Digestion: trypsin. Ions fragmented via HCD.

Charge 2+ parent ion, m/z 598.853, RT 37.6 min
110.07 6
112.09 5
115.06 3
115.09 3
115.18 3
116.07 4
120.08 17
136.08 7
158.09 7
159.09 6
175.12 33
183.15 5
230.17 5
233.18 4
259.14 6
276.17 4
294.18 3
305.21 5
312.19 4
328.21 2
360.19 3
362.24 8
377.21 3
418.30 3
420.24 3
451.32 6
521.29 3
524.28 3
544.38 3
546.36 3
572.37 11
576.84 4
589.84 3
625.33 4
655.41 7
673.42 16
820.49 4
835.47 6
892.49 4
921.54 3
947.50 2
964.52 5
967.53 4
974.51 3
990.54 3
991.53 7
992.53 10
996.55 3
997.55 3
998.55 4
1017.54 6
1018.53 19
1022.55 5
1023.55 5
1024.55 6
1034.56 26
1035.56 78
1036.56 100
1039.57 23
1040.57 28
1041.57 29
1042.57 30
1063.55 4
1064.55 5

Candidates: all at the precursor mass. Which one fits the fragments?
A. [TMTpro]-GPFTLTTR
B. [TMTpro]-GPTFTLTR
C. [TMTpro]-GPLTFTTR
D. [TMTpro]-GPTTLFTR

[TMTpro]-GPLTFTTR, listed as C.

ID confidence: 0.99
Peak annotations:
- y1, 175.12
- immonium F, 120.08
- b4, 673.42
- b3, 572.37
- b1, 362.24
- y1-NH3, 158.09
- b4-H2O, 655.41
- y2-NH3, 259.14
- y7, 835.47
- whole tag, 305.21
- immonium R-NH3, 112.09
- y2, 276.17
- b5, 820.49
- int(PLT), 312.19
- y5, 625.33
- int(PLT-H2O), 294.18
- y4, 524.28
- y3-NH3, 360.19
- y3, 377.21
- b6, 921.54
- a3, 544.38
- precursor-H2O²⁺, 589.84